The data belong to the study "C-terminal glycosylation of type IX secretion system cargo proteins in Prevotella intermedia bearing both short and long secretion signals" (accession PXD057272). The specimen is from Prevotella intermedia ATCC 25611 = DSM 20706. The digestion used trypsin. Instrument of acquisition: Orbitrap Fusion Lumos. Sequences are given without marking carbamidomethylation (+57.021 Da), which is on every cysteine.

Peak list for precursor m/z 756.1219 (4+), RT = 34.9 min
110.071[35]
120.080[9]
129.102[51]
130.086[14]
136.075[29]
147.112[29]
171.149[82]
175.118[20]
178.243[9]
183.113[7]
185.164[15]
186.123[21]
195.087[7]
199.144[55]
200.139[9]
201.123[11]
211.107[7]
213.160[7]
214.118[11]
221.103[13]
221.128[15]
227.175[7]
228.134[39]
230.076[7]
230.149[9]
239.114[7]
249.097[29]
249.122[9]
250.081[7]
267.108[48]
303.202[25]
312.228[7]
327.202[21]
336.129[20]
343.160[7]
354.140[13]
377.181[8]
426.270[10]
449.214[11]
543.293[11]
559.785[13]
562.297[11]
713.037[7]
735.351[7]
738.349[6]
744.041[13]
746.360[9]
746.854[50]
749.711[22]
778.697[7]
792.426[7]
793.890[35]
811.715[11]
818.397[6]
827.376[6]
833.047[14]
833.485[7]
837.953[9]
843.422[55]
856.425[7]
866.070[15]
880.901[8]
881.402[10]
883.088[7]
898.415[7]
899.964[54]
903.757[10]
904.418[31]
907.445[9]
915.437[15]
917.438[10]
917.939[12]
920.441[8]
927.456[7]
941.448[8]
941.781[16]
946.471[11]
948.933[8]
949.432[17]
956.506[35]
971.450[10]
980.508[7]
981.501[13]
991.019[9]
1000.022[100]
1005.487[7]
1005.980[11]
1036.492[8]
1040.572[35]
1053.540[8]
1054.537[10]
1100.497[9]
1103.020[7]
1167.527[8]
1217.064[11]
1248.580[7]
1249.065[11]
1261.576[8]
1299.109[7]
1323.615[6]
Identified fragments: 147.112 y1 +K; 303.202 y3 +GV; 856.425 y7; 971.450 y8 +N(deam); 1100.497 y9 +E; 880.901 y15++; 949.432 y16++ +H; 1005.980 y17++ +L; 1103.020 y19++ +GH; 1167.527 y20++ +E; 778.697 y20+++; 1249.065 y21++ +Y; 833.047 y21+++; 866.070 y22+++ +V; 941.781 y24+++ +IN; 199.144 b2 +VV; 312.228 b3 +I; 426.270 b4 +N; 129.102 y1-H2O; 130.086 y1-NH3; 792.426 y7-CH4SO; 1036.492 y9-CH4SO; 917.438 y16-CH4SO++; 1217.064 y21-CH4SO++; 171.149 a2; 327.202 VIN internal; 377.181 NVY internal; 110.071 imm H; 120.080 imm F; 136.075 imm Y; 881.402 y15++ isotope; 917.939 y16-CH4SO++ isotope
Call: VVINVYEGHLHGYGVFHEN(deam)KM(ox)YDGVK (confidence 0.98)
Modifications: deamidation on N19 and oxidation on M21
Molecular formula: C138H201N35O40S
Theoretical neutral mass: 3020.4491 Da
Precursor mass error: +3.1 ppm
Bonds covered: 14 of 25
Residues the ladder does not order: G8-H9, G12-H17, K20-D23, G24-V25